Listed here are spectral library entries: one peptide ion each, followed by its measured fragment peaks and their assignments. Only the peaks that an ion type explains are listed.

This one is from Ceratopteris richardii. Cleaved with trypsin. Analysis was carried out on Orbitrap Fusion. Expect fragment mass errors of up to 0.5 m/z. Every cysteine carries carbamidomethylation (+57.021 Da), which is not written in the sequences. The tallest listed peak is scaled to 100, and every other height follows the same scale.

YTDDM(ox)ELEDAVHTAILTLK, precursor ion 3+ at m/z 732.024
* [624.24, 9] <b5-H2O>
* [642.27, 5] <b5>
* [655.88, 5] <y12^2+>
* [718.48, 5] <b12^2+>
* [759.54, 4] <y7>
* [850.59, 11] <y15^2+>
* [884.36, 7] <b7>
* [896.41, 6] <y8>
* [908.09, 14] <y16^2+>
* [956.73, 9] <y17-H2O^2+>
* [965.71, 100] <y17^2+>
* [1016.28, 14] <y18^2+>
How sure: 99%

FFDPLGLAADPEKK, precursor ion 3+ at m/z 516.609
* [267.14, 14] <a2>
* [275.19, 2] <y2>
* [295.16, 7] <b2>
* [410.18, 4] <b3>
* [411.14, 1] <b3 isotope>
* [501.35, 4] <y4>
* [502.43, 2] <y4 isotope>
* [507.35, 6] <b4>
* [508.29, 2] <b4 isotope>
* [569.97, 22] <y11^2+>
* [627.57, 100] <y12^2+>
* [701.15, 25] <y13^2+>
* [790.27, 4] <b7>
* [791.43, 2] <b7 isotope>
How sure: 99%

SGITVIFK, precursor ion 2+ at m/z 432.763
* [145.14, 4] <b2>
* [230.19, 5] <a3>
* [258.07, 27] <b3>
* [294.18, 11] <y2>
* [341.21, 4] <b4-H2O>
* [359.26, 7] <b4>
* [360.87, 30] <y6^2+>
* [407.31, 16] <y3>
* [408.35, 4] <y3 isotope>
* [423.57, 39] <parent-H2O^2+>
* [506.33, 13] <y4>
* [571.31, 6] <b6>
* [607.37, 100] <y5>
* [608.35, 34] <y5 isotope>
* [720.46, 22] <y6>
* [721.43, 11] <y6 isotope>
How sure: 99%

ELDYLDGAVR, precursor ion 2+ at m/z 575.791
* [274.28, 17] <y2>
* [340.08, 9] <b3-H2O>
* [345.22, 9] <y3>
* [397.47, 7] <y7^2+>
* [402.23, 39] <y4>
* [503.20, 53] <b4-H2O>
* [504.13, 16] <b4-H2O isotope>
* [517.30, 100] <y5>
* [518.25, 28] <y5 isotope>
* [521.26, 13] <b4>
* [566.49, 75] <parent-H2O^2+>
* [616.39, 53] <b5-H2O>
* [617.41, 10] <b5-H2O isotope>
* [630.39, 72] <y6>
* [631.32, 22] <y6 isotope>
* [634.30, 11] <b5>
* [731.35, 20] <b6-H2O>
* [749.35, 10] <b6>
* [793.44, 17] <y7>
* [859.37, 24] <b8-H2O>
* [908.48, 48] <y8>
* [909.48, 26] <y8 isotope>
* [958.48, 15] <b9-H2O>
* [976.38, 7] <b9>
How sure: 99%